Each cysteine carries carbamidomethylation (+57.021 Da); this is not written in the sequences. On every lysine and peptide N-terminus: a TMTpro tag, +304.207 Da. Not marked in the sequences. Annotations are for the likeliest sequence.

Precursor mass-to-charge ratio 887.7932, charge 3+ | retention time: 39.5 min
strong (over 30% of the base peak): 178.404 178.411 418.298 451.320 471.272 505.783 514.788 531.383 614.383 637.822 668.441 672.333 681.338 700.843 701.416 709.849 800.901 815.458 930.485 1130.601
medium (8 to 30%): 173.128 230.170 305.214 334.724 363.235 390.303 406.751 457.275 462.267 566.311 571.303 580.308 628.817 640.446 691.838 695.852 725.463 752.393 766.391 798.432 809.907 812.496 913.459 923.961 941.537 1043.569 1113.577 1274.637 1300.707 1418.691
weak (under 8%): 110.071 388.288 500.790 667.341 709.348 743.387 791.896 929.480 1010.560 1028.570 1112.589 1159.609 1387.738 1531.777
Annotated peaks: imm H 110.07, whole tag 305.21, b3^2+ 334.72, b4^2+ 363.24, a1 390.30, b5^2+ 406.75, b1 418.30, y1 451.32, b6-H2O^2+ 462.27, b6^2+ 471.27, b7-H2O^2+ 505.78, b7^2+ 514.79, b2 531.38, b8-H2O^2+ 571.30, b8^2+ 580.31, y2 614.38, b9-H2O^2+ 628.82, b9^2+ 637.82, a3 640.45, b3 668.44, b10-H2O^2+ 672.33, b10^2+ 681.34, b11-H2O^2+ 700.84, y3 701.42, b11^2+ 709.85, b4 725.46, b12^2+ 766.39, y4-NH3 798.43, b13-H2O^2+ 800.90, b13^2+ 809.91, b5 812.50, y4 815.46, y5-NH3 913.46, b15^2+ 923.96, y5 930.49, b6 941.54, b7-H2O 1010.56, b7 1028.57, y6 1043.57, y7-H2O 1112.59, y7-NH3 1113.58, y7 1130.60, b8 1159.61, b9 1274.64, y9 1300.71, y10 1387.74, b11 1418.69, b12 1531.78
Ranked matches:
- IIHGSESMDSGISLDNSYK: 99%
Chemical formula: C102[13C]14H187N25[15N]4O39S
Precursor mass error: -1.3 ppm
Share of listed intensity explained: 86%
Bond coverage: 18 of 18
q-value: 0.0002
From protein: Caspase-3 (CASP3, P42574)
Species: Homo sapiens
Order not fixed by the main ion series: none

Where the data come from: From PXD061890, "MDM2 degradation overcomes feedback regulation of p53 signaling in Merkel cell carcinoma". Sample source (organism): Homo sapiens. For digestion, trypsin was used. Recorded with HCD fragmentation (instrument: Orbitrap Fusion Lumos).